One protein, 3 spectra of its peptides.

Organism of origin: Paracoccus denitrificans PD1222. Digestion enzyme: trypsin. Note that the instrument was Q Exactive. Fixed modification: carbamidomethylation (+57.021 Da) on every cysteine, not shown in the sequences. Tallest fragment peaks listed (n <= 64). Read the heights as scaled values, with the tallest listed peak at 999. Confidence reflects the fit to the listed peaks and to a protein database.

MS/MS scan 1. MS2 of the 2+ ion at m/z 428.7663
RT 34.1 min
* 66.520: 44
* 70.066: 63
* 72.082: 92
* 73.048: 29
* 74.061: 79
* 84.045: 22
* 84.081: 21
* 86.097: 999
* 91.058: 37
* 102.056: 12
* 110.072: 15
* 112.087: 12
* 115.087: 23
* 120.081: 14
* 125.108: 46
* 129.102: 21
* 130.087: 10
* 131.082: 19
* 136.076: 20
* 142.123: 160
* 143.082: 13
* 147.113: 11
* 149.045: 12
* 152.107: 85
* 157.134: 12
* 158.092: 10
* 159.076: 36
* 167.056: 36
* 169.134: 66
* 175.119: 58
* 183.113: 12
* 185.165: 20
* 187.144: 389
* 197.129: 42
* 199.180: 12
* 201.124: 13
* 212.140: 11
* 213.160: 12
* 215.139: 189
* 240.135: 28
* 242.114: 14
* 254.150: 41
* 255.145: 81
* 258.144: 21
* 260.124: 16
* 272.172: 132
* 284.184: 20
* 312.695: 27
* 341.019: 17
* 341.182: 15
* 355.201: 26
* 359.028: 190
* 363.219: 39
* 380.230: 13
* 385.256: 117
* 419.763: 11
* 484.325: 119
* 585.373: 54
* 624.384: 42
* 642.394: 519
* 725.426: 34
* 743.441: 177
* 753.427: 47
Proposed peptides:
  LTGTVIPR 99%
Matched peaks:
y1: 175.12
y2: 272.17
y3: 385.26
y4: 484.33
y5: 585.37
y6: 642.39
y7: 743.44
b2: 215.14
y1-NH3: 158.09
y2-NH3: 255.15
y5-H2O++: 284.18
y6-H2O: 624.38
y6-H2O++: 312.70
y7-H2O: 725.43
y7-H2O++: 363.22
b2-H2O: 197.13
b3-H2O: 254.15
b4-H2O: 355.20
a2: 187.14
prec-H2O++: 419.76
int(TG-CO): 131.08
int(TG): 159.08
int(TV-H2O): 183.11
int(VI-CO): 185.17
int(TV): 201.12
int(VI): 213.16
int(GTV-H2O): 240.14
int(TGT-H2O): 242.11
int(GTV): 258.14
int(TGT): 260.12
P immonium: 70.07
V immonium: 72.08
T immonium: 74.06
L/I immonium: 86.10
R-NH3 immonium: 112.09

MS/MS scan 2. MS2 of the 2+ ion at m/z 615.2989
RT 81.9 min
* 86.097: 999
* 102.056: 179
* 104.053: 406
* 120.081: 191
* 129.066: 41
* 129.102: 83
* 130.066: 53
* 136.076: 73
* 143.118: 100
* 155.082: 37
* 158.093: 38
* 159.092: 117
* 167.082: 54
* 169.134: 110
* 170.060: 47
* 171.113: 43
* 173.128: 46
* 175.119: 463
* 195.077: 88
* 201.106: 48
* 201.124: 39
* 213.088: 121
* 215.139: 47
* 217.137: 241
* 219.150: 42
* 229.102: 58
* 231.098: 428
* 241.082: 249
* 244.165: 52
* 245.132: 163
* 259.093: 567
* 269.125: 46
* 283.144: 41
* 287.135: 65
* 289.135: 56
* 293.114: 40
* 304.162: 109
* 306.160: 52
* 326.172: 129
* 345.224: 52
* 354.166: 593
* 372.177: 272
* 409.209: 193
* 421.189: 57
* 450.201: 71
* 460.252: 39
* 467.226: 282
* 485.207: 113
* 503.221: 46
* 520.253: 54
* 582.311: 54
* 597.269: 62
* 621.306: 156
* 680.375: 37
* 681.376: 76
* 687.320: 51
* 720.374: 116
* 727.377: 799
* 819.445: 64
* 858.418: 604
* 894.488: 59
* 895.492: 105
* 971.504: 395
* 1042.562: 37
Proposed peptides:
  EELMIFYER 99%
Matched peaks:
y1: 175.12
y2: 304.16
y3: 467.23
y5: 727.38
y6: 858.42
y7: 971.50
b2: 259.09
b3: 372.18
b4: 503.22
y1-NH3: 158.09
y2-NH3: 287.14
y3-NH3: 450.20
y4-NH3: 597.27
b2-H2O: 241.08
b3-H2O: 354.17
b4-H2O: 485.21
a1: 102.06
a2: 231.10
int(LM-CO): 217.14
int(LM): 245.13
int(YE): 293.11
L/I immonium: 86.10
M immonium: 104.05
F immonium: 120.08
Y immonium: 136.08

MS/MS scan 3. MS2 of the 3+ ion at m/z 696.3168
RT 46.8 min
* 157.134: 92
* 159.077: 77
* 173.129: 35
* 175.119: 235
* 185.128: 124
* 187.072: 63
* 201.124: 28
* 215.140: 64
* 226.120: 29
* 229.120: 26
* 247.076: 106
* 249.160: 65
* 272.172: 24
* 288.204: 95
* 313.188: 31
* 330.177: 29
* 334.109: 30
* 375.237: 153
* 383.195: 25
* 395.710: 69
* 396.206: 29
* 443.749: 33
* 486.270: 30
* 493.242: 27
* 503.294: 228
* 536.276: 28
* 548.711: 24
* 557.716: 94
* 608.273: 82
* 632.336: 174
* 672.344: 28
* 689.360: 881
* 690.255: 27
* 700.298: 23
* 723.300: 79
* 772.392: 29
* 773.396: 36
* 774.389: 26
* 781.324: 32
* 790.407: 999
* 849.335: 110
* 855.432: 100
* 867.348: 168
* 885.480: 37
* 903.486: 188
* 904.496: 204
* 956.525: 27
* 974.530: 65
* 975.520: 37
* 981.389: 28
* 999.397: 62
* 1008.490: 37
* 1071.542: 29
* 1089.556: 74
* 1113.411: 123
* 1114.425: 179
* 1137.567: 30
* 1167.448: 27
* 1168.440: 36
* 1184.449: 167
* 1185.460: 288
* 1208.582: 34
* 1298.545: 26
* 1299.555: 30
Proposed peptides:
  KNSYDDGSMDALTGEQSIR 99%
Matched peaks:
y1: 175.12
y2: 288.20
y3: 375.24
y4: 503.29
y5: 632.34
y6: 689.36
y7: 790.41
y7++: 395.71
y8: 903.49
y9: 974.53
y10: 1089.56
b3: 330.18
b4: 493.24
b5: 608.27
b6: 723.30
b8: 867.35
b10: 1113.41
b11: 1184.45
y4-NH3: 486.27
y7-H2O: 772.39
y8-H2O: 885.48
y9-H2O: 956.53
y10-H2O: 1071.54
y10-H2O++: 536.28
b2-NH3: 226.12
b8-H2O: 849.34
int(AL-CO): 157.13
int(TG): 159.08
int(SI-CO): 173.13
int(AL): 185.13
int(DA): 187.07
int(SI): 201.12
int(LT): 215.14
int(MD): 247.08
int(SMD): 334.11
y8 13C: 904.50

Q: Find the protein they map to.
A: NADH-quinone oxidoreductase subunit D (nuoD, A1B495).

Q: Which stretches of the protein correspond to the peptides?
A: KNSYDDGSMDALTGEQSIR (7-25), LTGTVIPR (105-112), EELMIFYER (155-163).

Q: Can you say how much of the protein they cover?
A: The peptides cover 36 of the 412 residues, i.e. 9%.